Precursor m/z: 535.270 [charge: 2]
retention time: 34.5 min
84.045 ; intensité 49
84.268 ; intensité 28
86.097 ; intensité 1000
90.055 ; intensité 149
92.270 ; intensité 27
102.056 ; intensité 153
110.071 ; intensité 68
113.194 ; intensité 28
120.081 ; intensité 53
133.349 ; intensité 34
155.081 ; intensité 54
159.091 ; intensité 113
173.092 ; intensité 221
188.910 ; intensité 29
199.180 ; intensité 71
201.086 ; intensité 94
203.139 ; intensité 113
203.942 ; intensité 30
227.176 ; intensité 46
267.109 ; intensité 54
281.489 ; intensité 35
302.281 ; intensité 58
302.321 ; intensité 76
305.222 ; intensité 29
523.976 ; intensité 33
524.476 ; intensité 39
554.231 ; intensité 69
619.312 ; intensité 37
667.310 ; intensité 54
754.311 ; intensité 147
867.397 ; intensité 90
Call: AEWTHELLA
Match probability: 0.95
Other possibilities: none
Modifications: none
Formula: C49H72N12O15
Calculated monoisotopic mass: 1068.5240 Da
Explained intensity: 79%
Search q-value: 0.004
Specificity: one end was not made by the enzyme
Order taken from the database: A1-E2, W3-E6
Peak assignments:
84.045 ; intensité 49 = immonium E-H2O
84.268 ; intensité 28 = ?
86.097 ; intensité 1000 = immonium L/I
90.055 ; intensité 149 = y1
92.270 ; intensité 27 = ?
102.056 ; intensité 153 = immonium E
110.071 ; intensité 68 = immonium H
113.194 ; intensité 28 = ?
120.081 ; intensité 53 = ?
133.349 ; intensité 34 = ?
155.081 ; intensité 54 = ?
159.091 ; intensité 113 = immonium W
173.092 ; intensité 221 = a2
188.910 ; intensité 29 = ?
199.180 ; intensité 71 = int. LL-CO
201.086 ; intensité 94 = b2
203.139 ; intensité 113 = y2
203.942 ; intensité 30 = ?
227.176 ; intensité 46 = int. LL
267.109 ; intensité 54 = int. HE
281.489 ; intensité 35 = ?
302.281 ; intensité 58 = ?
302.321 ; intensité 76 = ?
305.222 ; intensité 29 = ?
523.976 ; intensité 33 = ?
524.476 ; intensité 39 = ?
554.231 ; intensité 69 = int. EWTH
619.312 ; intensité 37 = ?
667.310 ; intensité 54 = ?
754.311 ; intensité 147 = b6
867.397 ; intensité 90 = b7

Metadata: The study's record names Hordeum vulgare and Rhizopus arrhizus. Proteins extracted in iST PreOmics Lyse buffer with focused ultrasonication, digested with the iST PreOmics kit; LC-MS/MS on a Q Exactive HF. Experimental condition: treatment: solid-state fermentation with Rhizopus oryzae; material: brewer's spent grain. The proteins underwent trypsin digestion. The measurements used Q Exactive HF as the mass spectrometer and HCD for fragmentation.